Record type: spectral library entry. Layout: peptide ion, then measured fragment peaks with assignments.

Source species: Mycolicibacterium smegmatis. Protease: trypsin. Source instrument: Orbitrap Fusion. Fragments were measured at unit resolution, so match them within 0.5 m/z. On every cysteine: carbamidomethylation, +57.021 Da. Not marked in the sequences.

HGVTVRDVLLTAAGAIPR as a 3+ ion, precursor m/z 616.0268
mz[120.2]=5
mz[129.1]=6
mz[157.1]=4 (y1-H2O+)
mz[167.1]=5 (a2+)
mz[173.1]=9
mz[175.1]=15 (y1+)
mz[185.2]=9
mz[195.1]=17 (b2+)
mz[196.0]=4
mz[199.2]=5
mz[200.3]=5
mz[215.1]=4
mz[255.2]=17 (y2-NH3+)
mz[258.2]=5
mz[272.2]=8 (y2+)
mz[276.1]=9 (b3-H2O+)
mz[286.2]=7
mz[294.1]=5 (b3+)
mz[319.1]=4
mz[359.3]=10
mz[374.2]=4
mz[383.4]=17 (b7++)
mz[399.8]=4
mz[401.1]=6
mz[432.5]=16
mz[457.2]=4
mz[472.3]=12
mz[475.4]=14
mz[489.2]=20 (b9++)
mz[490.1]=11
mz[513.4]=24 (y5+)
mz[514.4]=6 (y5+ M+1)
mz[532.4]=5 (y11-H2O++)
mz[546.2]=27 (b10++)
mz[584.4]=23 (y6+)
mz[585.4]=20
mz[588.1]=13
mz[596.6]=15 (b11++)
mz[610.5]=15
mz[655.5]=15 (y7+)
mz[668.5]=18
mz[696.4]=8 (b14++)
mz[701.9]=11
mz[732.5]=10
mz[756.5]=29 (y8+)
mz[757.5]=9 (y8+ M+1)
mz[767.6]=9
mz[773.4]=8
mz[776.9]=10 (y15++)
mz[777.6]=12
mz[826.9]=29 (y16++)
mz[831.6]=5
mz[841.4]=5
mz[855.2]=100 (y17++)
mz[856.0]=33
mz[864.5]=6 (b8+)
mz[869.5]=13 (y9+)
mz[870.6]=6 (y9+ M+1)
mz[882.6]=7
mz[946.6]=6
mz[977.6]=6 (b9+)
mz[978.6]=5 (b9+ M+1)
mz[1091.8]=4
mz[1324.7]=4
Probability: 0.99

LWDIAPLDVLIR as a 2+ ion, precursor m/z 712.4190
mz[130.1]=10
mz[132.2]=9
mz[136.1]=3
mz[141.1]=56
mz[142.1]=4
mz[157.1]=4 (y1-H2O+)
mz[158.1]=4 (y1-NH3+)
mz[159.1]=22 (immonium W)
mz[169.1]=2
mz[175.2]=18 (y1+)
mz[183.2]=3
mz[185.2]=7
mz[186.3]=3
mz[187.1]=17
mz[201.2]=6
mz[227.2]=4
mz[229.1]=7
mz[272.2]=38 (a2+)
mz[273.2]=8
mz[285.2]=9
mz[298.2]=9
mz[300.2]=46 (b2+)
mz[301.2]=8
mz[302.1]=31
mz[326.2]=11
mz[370.2]=4
mz[371.2]=3
mz[397.3]=8 (b3-H2O+)
mz[401.3]=4 (y3+)
mz[413.4]=9 (y7++)
mz[415.2]=76 (b3+)
mz[416.1]=20 (b3+ M+1)
mz[425.3]=9
mz[441.2]=8
mz[483.3]=2
mz[486.2]=8
mz[487.4]=3
mz[500.4]=40 (y4+)
mz[501.4]=11 (y4+ M+1)
mz[510.4]=3 (b4-H2O+)
mz[528.3]=4 (b4+)
mz[538.4]=6
mz[599.5]=3 (b5+)
mz[609.4]=3
mz[615.5]=6 (y5+)
mz[616.5]=3 (y5+ M+1)
mz[651.5]=4
mz[652.4]=3
mz[722.4]=3
mz[728.5]=3 (y6+)
mz[808.6]=5 (y7-NH3+)
mz[825.6]=100 (y7+)
mz[826.6]=52 (y7+ M+1)
mz[827.6]=7
mz[879.5]=3 (y8-NH3+)
mz[896.6]=59 (y8+)
mz[897.6]=43 (y8+ M+1)
mz[898.6]=4
mz[1009.7]=30 (y9+)
mz[1010.7]=18 (y9+ M+1)
mz[1011.6]=4
mz[1124.7]=52 (y10+)
mz[1125.7]=43 (y10+ M+1)
mz[1126.8]=8
Probability: 0.99

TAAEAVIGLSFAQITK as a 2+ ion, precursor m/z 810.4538
mz[120.2]=30 (immonium F)
mz[129.2]=75 (y1-H2O+)
mz[130.2]=46
mz[136.1]=33
mz[143.1]=60
mz[147.1]=35 (y1+)
mz[159.1]=91
mz[171.1]=46
mz[173.1]=81 (b2+)
mz[175.2]=80
mz[183.2]=33
mz[185.2]=46
mz[187.1]=30
mz[199.1]=54
mz[200.2]=94
mz[201.2]=65
mz[215.2]=44
mz[228.1]=39
mz[232.2]=34
mz[242.2]=34
mz[244.1]=67 (b3+)
mz[248.1]=27 (y2+)
mz[258.1]=38
mz[272.2]=95
mz[317.3]=28
mz[341.2]=30
mz[343.3]=44
mz[353.4]=28
mz[355.2]=47 (b4-H2O+)
mz[371.0]=35
mz[373.1]=38 (b4+)
mz[400.3]=36
mz[409.9]=38
mz[412.2]=31
mz[414.3]=43
mz[426.2]=53 (b5-H2O+)
mz[444.3]=68 (b5+)
mz[470.9]=31
mz[472.2]=39
mz[489.4]=57 (y4+)
mz[496.2]=31
mz[525.3]=51 (b6-H2O+)
mz[543.3]=44 (b6+)
mz[613.2]=40
mz[616.2]=30
mz[625.6]=31
mz[653.8]=31
mz[689.4]=32
mz[696.8]=36
mz[700.9]=32
mz[707.4]=27 (y6+)
mz[717.4]=32
mz[794.5]=64 (y7+)
mz[829.7]=29
mz[852.2]=31
mz[883.2]=27
mz[964.6]=79 (y9+)
mz[965.6]=28 (y9+ M+1)
mz[988.6]=33
mz[995.1]=29
mz[1050.9]=35
mz[1077.8]=100 (y10+)
mz[1176.6]=30 (y11+)
mz[1247.9]=37 (y12+)
Probability: 0.99